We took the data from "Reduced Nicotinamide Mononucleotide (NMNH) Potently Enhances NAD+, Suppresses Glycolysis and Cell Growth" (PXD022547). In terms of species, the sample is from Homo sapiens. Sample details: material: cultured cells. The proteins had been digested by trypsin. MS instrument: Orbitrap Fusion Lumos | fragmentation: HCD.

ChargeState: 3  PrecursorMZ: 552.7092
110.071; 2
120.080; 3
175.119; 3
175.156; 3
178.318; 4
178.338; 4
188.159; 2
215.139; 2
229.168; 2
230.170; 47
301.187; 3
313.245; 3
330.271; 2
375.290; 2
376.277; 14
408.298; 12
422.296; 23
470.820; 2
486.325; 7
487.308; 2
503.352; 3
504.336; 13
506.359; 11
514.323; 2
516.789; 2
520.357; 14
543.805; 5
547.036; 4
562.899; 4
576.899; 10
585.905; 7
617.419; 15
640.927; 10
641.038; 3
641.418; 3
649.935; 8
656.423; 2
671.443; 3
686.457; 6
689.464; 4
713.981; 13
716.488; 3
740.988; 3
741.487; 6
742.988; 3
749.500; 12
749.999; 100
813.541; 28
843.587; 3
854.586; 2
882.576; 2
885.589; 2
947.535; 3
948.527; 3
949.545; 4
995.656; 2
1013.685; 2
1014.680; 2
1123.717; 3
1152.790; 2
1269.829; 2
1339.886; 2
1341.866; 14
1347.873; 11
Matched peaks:
230.170 → intact tag
330.271 → a1
376.277 → y1
422.296 → b3^2
470.820 → b4^2
486.325 → b2
487.308 → y2-NH3
504.336 → y2
520.357 → b5^2
547.036 → precursor-NH3^3
576.899 → b6^2
585.905 → y6^2
617.419 → y3
640.927 → b7^2
641.418 → y7-NH3^2
649.935 → y7^2
716.488 → y4
813.541 → y5
843.587 → b3
1152.790 → b6
Interpretation: K[+229.1629]QK[+229.1629]PVLQK[+229.1629]
Assignment confidence: 55%
Next best: [+229.1629]-KQK[+229.1629]PVLQK[+229.1629], 45%
The doubt is over which residue is modified.
Source protein: 2-oxoglutarate dehydrogenase complex component E1 (OGDH, Q02218) | Residues: 532-539 | Protein's organism: Homo sapiens